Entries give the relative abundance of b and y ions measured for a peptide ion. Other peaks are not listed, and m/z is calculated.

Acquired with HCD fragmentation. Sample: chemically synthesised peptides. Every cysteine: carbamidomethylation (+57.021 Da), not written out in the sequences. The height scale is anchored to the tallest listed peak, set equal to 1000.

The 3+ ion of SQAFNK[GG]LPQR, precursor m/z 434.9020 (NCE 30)
175.119/120 [y1]; 200.619/70 [y3++]; 216.098/210 [b2]; 287.135/80 [b3]; 303.178/40 [y2]; 378.230/20 [y5++]; 400.230/1000 [y3]; 434.203/20 [b4]; 435.251/50 [y6++]; 508.785/10 [y7++]
513.314/150 [y4]; 544.304/10 [y8++]; 548.246/10 [b5]; 755.452/40 [y5]; 790.384/30 [b6]; 869.495/60 [y6]

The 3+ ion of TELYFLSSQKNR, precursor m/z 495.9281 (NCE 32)
175.119/60 [y1]; 231.098/790 [b2]; 289.162/80 [y2]; 316.677/30 [y5++]; 344.182/80 [b3]; 360.193/200 [y6++]; 416.735/310 [y7++]; 417.257/130 [y3]; 490.270/550 [y8++]; 545.315/80 [y4]
571.801/490 [y9++]; 628.343/350 [y10++]; 632.347/320 [y5]; 692.865/60 [y11++]; 719.379/1000 [y6]; 832.464/650 [y7]; 979.532/520 [y8]; 1142.595/70 [y9]

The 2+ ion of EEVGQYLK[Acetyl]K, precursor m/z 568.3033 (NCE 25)
147.113/240 [y1]; 259.092/410 [b2]; 317.218/220 [y2]; 358.161/60 [b3]; 361.216/50 [y5++]; 389.727/70 [y6++]; 430.302/200 [y3]; 439.261/450 [y7++]; 503.782/20 [y8++]; 593.366/610 [y4]
721.424/130 [y5]; 778.446/1000 [y6]; 877.514/510 [y7]; 989.494/30 [b8]